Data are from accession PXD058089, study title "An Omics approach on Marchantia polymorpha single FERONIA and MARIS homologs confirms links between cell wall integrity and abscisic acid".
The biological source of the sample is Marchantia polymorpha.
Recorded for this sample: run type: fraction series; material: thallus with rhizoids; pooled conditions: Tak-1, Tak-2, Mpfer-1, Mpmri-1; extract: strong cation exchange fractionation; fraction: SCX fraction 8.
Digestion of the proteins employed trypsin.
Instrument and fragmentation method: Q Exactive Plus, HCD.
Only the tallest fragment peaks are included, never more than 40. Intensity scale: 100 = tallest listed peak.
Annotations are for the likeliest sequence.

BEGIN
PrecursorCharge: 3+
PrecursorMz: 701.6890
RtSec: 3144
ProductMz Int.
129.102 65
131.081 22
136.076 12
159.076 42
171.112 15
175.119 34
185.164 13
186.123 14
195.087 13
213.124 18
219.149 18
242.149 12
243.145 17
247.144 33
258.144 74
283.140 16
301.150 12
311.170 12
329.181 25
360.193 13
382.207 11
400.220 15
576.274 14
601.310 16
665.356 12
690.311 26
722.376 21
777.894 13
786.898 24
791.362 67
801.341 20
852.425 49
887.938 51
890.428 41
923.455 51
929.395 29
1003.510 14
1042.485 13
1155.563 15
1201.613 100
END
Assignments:
ion	m/z
y1	175.119
y3	360.193
y5	576.274
y6	690.311
y7	791.362
y8	890.428
y9	1003.510
y11	1201.613
y11++	601.310
y12++	665.356
y14++	722.376
y15++	786.898
y16++	852.425
y17++	887.938
y18++	923.455
b2	159.076
b3	258.144
b4	329.181
b5	400.220
y15-H2O++	777.894
b4-H2O	311.170
b5-H2O	382.207
a2	131.081
AV internal	171.112
GK internal	186.123
AVA internal	242.149
GGK internal	243.145
Proposed peptide: SAVAAMEGGKPTIVTNSEGQR
Reliability: secure
Monoisotopic mass: 2102.0426 Da | Precursor mass error: +1.2 ppm | Bonds covered: 15 of 20 | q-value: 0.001 | Protein match: Uncharacterized protein (AXG93_1409s1230, A0A176WKT2) | Position in protein: 89-109